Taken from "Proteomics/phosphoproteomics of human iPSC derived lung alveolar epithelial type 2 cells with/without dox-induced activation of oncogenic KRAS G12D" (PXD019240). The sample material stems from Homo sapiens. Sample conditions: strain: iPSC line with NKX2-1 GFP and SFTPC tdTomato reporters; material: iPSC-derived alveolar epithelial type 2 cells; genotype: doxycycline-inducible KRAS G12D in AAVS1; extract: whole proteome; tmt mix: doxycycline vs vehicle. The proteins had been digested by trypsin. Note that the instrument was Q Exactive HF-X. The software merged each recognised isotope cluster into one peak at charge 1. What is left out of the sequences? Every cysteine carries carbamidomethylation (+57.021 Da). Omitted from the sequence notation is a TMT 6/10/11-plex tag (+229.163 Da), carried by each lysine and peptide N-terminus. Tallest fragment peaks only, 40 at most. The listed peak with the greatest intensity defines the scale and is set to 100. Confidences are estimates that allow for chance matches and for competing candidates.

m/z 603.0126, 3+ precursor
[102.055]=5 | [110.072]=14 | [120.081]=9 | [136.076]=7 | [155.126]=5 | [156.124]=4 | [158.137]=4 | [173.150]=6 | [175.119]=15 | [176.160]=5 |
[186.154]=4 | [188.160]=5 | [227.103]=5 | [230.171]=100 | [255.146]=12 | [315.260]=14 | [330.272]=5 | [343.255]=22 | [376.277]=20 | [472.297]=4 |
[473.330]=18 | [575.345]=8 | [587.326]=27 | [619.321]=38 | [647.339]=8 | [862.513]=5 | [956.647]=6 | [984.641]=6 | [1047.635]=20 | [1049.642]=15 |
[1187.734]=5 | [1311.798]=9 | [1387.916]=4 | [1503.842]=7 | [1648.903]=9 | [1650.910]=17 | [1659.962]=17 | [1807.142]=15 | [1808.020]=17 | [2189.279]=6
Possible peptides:
* LKFHTSRPESF (prob. 0.35)
* another sequence or form (prob. 0.65)
What each peak is:
[102.055]=5 imm(E) | [110.072]=14 imm(H) | [120.081]=9 imm(F) | [136.076]=7 unknown | [155.126]=5 unknown | [156.124]=4 unknown | [158.137]=4 unknown | [173.150]=6 unknown | [175.119]=15 unknown | [176.160]=5 unknown |
[186.154]=4 unknown | [188.160]=5 unknown | [227.103]=5 unknown | [230.171]=100 cleaved tag | [255.146]=12 unknown | [315.260]=14 a1 | [330.272]=5 unknown | [343.255]=22 b1 | [376.277]=20 unknown | [472.297]=4 unknown |
[473.330]=18 unknown | [575.345]=8 unknown | [587.326]=27 unknown | [619.321]=38 unknown | [647.339]=8 unknown | [862.513]=5 unknown | [956.647]=6 a4 | [984.641]=6 b4 | [1047.635]=20 unknown | [1049.642]=15 unknown |
[1187.734]=5 unknown | [1311.798]=9 b7-NH3 | [1387.916]=4 unknown | [1503.842]=7 unknown | [1648.903]=9 unknown | [1650.910]=17 unknown | [1659.962]=17 unknown | [1807.142]=15 unknown | [1808.020]=17 unknown | [2189.279]=6 unknown